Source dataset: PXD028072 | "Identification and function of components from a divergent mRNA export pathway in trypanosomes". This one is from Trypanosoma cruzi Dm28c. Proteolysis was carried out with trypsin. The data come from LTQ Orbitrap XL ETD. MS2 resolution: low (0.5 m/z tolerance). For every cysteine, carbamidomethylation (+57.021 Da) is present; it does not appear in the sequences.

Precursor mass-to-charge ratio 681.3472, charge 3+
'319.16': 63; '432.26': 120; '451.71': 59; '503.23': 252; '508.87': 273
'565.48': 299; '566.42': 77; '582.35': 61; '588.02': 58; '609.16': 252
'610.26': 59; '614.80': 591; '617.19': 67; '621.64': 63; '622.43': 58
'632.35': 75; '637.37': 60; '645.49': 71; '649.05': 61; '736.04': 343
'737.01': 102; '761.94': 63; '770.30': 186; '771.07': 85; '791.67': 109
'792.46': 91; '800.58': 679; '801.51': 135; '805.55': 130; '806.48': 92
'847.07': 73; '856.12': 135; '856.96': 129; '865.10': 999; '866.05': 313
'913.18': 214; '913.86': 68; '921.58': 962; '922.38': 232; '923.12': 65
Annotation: {"432.26": "y4", "503.23": "y5", "632.35": "y6", "451.71": "y8++", "508.87": "y9++", "565.48": "y10++", "736.04": "y13++", "800.58": "y14++", "865.10": "y15++", "921.58": "y16++", "614.80": "y16+++", "649.05": "b11++", "770.30": "b13++"}
Best match: AEIEENNIINRNEAVASR - almost certain
PTMs: none; Mass error: +0.5 ppm; Share of listed intensity explained: 63%; Cleavages seen: 11 of 17; Source protein: Uncharacterized protein (TCDM_04668, V5BG30); Residues: 215-232; Precursor neutral mass: 2041.020 Da; Stretches of unproven order: A1-E2, N6-I8, V15-R18